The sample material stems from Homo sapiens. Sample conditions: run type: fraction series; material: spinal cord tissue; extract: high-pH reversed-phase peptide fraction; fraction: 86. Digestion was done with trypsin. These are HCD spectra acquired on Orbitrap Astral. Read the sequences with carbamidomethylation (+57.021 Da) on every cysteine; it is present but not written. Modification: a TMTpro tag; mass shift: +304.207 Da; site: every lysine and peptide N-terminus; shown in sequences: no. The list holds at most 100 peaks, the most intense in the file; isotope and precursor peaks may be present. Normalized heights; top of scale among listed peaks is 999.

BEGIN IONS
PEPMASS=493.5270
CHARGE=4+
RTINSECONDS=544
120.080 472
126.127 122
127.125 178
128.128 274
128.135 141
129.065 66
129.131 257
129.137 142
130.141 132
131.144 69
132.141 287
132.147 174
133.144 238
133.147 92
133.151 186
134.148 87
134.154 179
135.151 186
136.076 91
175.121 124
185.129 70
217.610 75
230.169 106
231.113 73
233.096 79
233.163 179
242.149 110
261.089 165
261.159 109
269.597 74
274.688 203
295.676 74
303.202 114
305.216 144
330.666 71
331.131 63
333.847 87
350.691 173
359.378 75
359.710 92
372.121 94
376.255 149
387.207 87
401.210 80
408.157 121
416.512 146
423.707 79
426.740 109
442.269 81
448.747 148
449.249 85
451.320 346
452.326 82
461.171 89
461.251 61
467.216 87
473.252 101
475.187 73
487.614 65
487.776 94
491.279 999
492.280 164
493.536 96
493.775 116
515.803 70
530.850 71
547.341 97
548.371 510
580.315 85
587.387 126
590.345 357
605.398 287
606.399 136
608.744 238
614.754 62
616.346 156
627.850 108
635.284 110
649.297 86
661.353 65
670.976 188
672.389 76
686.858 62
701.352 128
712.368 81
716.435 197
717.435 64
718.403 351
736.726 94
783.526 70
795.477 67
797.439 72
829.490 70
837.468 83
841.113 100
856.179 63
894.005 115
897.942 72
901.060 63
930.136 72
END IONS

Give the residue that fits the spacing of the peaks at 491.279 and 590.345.
The match is valine (V): gap 99.066, residue mass 99.068.

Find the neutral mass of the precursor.
1970.079 Da, i.e. (m/z − 1.00728) × 4.

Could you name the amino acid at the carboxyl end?
Lysine, i.e. K.

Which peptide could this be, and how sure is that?
ADVQMEFIQGPK (near certain, 99%)

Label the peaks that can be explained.
120.08 imm F
126.13 tag reporter
127.13 tag reporter
128.13 tag reporter
128.14 tag reporter
129.13 tag reporter
129.14 tag reporter
130.14 tag reporter
131.14 tag reporter
132.14 tag reporter
132.15 tag reporter
133.14 tag reporter
133.15 tag reporter
133.15 tag reporter
134.15 tag reporter
134.15 tag reporter
135.15 tag reporter
274.69 y2²⁺
303.20 y3²⁺
305.22 tag ion
376.26 b1
408.16 internal MEF
451.32 y1
452.33 y1 M+1
491.28 b2
492.28 b2 M+1
548.37 y2
587.39 y3-H2O
590.35 b3
605.40 y3
606.40 y3 M+1
716.44 y4-NH3
717.44 y4-NH3 M+1
718.40 b4